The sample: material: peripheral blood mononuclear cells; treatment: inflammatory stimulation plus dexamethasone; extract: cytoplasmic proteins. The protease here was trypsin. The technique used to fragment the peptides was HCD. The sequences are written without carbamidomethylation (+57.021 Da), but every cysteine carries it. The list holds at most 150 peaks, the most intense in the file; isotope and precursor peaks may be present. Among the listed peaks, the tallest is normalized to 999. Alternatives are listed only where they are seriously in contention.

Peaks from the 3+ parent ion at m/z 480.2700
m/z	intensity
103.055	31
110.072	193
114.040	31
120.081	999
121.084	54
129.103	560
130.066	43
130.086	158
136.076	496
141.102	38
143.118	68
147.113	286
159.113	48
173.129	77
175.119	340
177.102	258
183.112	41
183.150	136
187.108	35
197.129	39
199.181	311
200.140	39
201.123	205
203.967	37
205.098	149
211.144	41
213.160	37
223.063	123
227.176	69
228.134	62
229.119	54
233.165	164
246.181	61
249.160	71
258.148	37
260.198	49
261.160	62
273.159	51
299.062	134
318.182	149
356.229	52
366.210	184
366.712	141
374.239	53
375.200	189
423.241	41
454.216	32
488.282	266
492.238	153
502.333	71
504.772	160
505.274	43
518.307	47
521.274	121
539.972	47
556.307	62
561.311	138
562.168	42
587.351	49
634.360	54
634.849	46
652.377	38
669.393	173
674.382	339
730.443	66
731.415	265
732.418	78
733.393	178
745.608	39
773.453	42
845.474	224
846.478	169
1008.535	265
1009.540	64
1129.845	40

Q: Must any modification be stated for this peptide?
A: Negative.

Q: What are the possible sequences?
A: LGFLYDLDKQVK
Reliability: high, 99%

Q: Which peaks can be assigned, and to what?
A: 147.113 y1+, 246.181 y2+, 374.239 y3+, 502.333 y4+, 730.443 y6+, 845.474 y7+, 423.241 y7++, 1008.535 y8+, 504.772 y8++, 561.311 y9++, 634.849 y10++, 318.182 b3+, 129.103 y1-H2O+, 130.086 y1-NH3+, 356.229 y3-H2O+, 143.118 a2+, 120.081 immonium F, 136.076 immonium Y, 121.084 immonium F M+1, 505.274 y8++ M+1, 846.478 y7+ M+1, 1009.540 y8+ M+1

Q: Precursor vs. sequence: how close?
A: m/z (calc) = 480.2695; error = +1.0 ppm.

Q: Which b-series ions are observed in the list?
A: b3.

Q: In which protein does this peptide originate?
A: Rho family-interacting cell polarization regulator 1 (RIPOR1, Q6ZS17), residues 116 to 127.